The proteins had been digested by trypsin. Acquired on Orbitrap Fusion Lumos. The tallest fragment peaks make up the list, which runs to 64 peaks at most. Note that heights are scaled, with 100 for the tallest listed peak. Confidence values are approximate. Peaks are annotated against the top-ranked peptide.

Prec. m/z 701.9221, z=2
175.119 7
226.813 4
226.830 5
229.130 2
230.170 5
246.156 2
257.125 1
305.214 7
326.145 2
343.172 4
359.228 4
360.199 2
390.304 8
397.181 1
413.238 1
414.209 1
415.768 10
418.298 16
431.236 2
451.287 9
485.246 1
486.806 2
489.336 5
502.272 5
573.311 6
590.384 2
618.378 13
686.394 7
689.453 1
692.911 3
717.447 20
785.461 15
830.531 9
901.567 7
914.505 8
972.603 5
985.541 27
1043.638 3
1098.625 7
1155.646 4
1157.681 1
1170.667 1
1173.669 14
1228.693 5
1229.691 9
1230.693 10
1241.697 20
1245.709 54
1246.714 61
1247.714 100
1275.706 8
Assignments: y1 +R = 175.119, y2 +A = 246.156, y3 +N = 360.199, y4 +A = 431.236, y5 +A = 502.272, y6 +A = 573.311, y7 +L = 686.394, y8 +V = 785.461, y9 +E = 914.505, y10 +A = 985.541, b1 +(tmtpro)-L = 418.298, b2 +A = 489.336, b3 +E = 618.378, b4 +V = 717.447, b5 +L = 830.531, b6 +A = 901.567, b7 +A = 972.603, b8 +A = 1043.638, b9 +N = 1157.681, y2-NH3 = 229.130, y3-NH3 = 343.172, y4-NH3 = 414.209, y5-NH3 = 485.246, a1 = 390.304, a3 = 590.384, a4 = 689.453, p-H2O²⁺ = 692.911, internal AAN = 257.125, internal AEVL = 413.238, tag ion = 305.214
ID: (tmtpro)-LAEVLAAANAR
Conf.: very strong
Calculated monoisotopic mass: 1401.8265 Da
Error: +2.3 ppm
Bond coverage: 10 of 10